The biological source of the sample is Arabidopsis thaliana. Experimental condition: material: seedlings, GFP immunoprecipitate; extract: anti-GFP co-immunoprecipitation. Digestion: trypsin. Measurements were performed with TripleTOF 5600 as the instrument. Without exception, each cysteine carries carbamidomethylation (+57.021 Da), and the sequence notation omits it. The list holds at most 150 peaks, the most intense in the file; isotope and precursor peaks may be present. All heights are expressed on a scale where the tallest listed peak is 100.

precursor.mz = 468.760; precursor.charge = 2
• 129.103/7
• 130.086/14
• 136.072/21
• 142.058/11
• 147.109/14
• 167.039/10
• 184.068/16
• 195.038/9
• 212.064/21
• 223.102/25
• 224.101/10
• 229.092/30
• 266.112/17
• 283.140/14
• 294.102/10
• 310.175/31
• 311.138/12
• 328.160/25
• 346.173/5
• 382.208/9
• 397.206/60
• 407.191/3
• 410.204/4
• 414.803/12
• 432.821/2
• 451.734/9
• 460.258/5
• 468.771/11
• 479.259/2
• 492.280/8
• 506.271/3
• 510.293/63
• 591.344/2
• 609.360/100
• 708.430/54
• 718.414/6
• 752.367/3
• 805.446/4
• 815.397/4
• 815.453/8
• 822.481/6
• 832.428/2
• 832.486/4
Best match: NNVVLSYK [high]
Monoisotopic mass: 935.5076 Da
Share of listed intensity explained: 64%
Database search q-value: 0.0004
Order taken from the database: Y7-K8
Fragment matches: y(1)-H2O at 129.103, y(1)-NH3 at 130.086, b(2)-NH3 at 212.064, b(2) at 229.092, y(2) at 310.175, b(3)-NH3 at 311.138, b(3) at 328.160, y(3) at 397.206, b(4)-NH3 at 410.204, y(4)-H2O at 492.280, y(4) at 510.293, y(5)-H2O at 591.344, y(5) at 609.360, y(6) at 708.430, y(7)-NH3 at 805.446, y(7) at 822.481